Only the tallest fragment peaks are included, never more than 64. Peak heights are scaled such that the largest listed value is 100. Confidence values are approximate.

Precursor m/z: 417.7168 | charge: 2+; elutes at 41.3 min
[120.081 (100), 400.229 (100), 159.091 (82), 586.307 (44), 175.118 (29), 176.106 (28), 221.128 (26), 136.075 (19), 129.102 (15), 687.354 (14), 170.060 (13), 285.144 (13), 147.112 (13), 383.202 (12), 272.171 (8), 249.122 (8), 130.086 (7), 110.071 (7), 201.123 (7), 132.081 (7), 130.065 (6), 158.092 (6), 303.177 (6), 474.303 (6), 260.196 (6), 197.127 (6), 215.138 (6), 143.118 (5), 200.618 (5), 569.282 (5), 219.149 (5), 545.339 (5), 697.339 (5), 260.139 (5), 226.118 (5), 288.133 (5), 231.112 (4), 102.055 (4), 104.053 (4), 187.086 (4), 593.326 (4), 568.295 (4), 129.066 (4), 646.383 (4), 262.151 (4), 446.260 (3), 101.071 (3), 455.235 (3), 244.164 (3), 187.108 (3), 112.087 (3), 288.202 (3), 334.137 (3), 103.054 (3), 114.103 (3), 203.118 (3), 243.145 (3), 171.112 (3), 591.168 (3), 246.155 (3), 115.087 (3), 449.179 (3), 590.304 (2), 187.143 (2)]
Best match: FTWPGAR, probability 99%
PTMs: none | Precursor mass error: +0.7 ppm | Intensity explained: 66% | Cleavages seen: 6 of 6 | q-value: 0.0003 | Neutral mass: 833.419 Da | Order taken from the database: none
Ion assignments: internal GA-CO (101.071) | R-NH3 immonium (112.087) | F immonium (120.081) | internal GA (129.066) | y1-NH3 (158.092) | W immonium (159.091) | y1 (175.118) | y4 2+ (200.618) | a2 (221.128) | internal PGA (226.118) | b2-H2O (231.112) | y2 (246.155) | b2 (249.122) | internal TW-CO (260.139) | y5-NH3 2+ (285.144) | internal TW (288.133) | y3 (303.177) | y4-NH3 (383.202) | y4 (400.229) | y5-NH3 (569.282) | y5 (586.307) | y6 (687.354)

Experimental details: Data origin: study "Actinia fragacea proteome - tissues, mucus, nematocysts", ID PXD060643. Sample source (organism): Actinia fragacea. Sample details: material: nematocysts; extract: SDT buffer protein extract, trypsin digest. The enzyme used for digestion was trypsin. Data acquired on Q Exactive HF.